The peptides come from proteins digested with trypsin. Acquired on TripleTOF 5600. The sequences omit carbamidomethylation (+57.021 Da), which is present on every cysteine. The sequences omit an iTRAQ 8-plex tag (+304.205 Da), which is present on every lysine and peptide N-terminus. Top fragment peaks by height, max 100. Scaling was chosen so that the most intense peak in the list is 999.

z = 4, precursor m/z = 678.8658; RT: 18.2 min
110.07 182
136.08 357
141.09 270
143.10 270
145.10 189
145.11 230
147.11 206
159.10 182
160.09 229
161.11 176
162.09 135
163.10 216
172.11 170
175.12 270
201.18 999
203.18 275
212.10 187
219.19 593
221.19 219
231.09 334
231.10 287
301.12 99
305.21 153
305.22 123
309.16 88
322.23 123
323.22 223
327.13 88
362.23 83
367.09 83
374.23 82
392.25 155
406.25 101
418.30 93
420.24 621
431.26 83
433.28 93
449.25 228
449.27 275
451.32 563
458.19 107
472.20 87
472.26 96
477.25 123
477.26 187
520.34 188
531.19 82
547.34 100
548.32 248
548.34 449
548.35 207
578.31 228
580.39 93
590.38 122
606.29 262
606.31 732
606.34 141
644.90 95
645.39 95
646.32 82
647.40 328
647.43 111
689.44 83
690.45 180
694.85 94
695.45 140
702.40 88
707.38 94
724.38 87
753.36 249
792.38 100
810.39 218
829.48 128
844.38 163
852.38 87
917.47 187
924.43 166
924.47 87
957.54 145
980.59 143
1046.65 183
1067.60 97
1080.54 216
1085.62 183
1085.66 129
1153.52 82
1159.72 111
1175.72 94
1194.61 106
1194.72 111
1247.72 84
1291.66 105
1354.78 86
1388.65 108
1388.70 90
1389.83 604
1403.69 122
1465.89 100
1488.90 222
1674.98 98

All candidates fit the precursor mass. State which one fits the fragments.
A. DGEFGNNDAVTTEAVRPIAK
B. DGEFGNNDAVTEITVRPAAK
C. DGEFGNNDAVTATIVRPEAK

Option B.

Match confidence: high
Peaks accounted for: a1 392.25; b1 420.24; a2 449.27; y1 451.32; b2 477.26; a3 578.31; b3 606.31; y9++ 644.90; y4 690.45; b4 753.36; b5-H2O 792.38; b5 810.39; y13-NH3++ 829.48; b6 924.43; y7 1046.65; b8 1153.52; y10 1389.83; y11 1488.90; y13 1674.98